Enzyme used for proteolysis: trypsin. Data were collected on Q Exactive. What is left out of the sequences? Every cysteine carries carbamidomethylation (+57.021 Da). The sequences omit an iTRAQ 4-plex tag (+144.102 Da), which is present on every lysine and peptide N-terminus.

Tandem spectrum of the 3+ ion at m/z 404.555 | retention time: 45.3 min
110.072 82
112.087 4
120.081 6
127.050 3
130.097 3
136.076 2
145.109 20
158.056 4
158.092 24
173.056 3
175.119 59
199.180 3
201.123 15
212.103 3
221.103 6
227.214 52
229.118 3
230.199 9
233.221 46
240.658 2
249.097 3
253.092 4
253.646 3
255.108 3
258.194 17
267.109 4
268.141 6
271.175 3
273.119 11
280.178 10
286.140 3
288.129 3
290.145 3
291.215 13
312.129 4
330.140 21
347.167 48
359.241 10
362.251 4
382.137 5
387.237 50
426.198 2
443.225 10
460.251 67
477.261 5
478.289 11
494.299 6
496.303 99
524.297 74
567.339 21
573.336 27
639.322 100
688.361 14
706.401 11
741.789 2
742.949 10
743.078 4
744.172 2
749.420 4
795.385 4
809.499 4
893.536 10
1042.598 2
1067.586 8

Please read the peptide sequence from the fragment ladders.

Precursor (3+) at m/z 404.555: neutral mass 1210.643 Da.

y series, C-terminal residue first, counted from water plus a proton (19.018):
y1 175.119: +156.101 = R
y2 290.145: +115.026 = D
y3 347.167: +57.022 = G
y4 460.251: +113.084 = L/I
y5 573.336: +113.085 = L/I
y6 688.361: +115.025 = D
From the last y ion to the intact peptide (MH+): 523.29 = an unread stretch

b fragments, read from the N-terminus, starting with one proton (1.007):
b1 258.194: +257.187 = L/I with the terminal +144.10
b2 387.237: +129.043 = E
b3 524.297: +137.060 = H
b4 639.322: +115.025 = D

The match is IEHDLLGDR (calculated mass 1210.643 Da). The steps do not tell L from I, so the letters chosen there are not shown by the ladders.

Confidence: confident, 99%
Ion assignments:
mz,ion
175.119,y1
290.145,y2
347.167,y3
460.251,y4
573.336,y5
688.361,y6
258.194,b1
387.237,b2
524.297,b3
639.322,b4
158.092,y1-NH3
273.119,y2-NH3
330.140,y3-NH3
443.225,y4-NH3
253.646,b3-H2O^2+
230.199,a1
359.241,a2
496.303,a3
173.056,internal-GD
201.123,internal-DL-CO
229.118,internal-DL
249.097,internal-EH-H2O
253.092,internal-HD
267.109,internal-EH
286.140,internal-LGD
382.137,internal-EHD
110.072,immonium H
112.087,immonium R-NH3
145.109,intact tag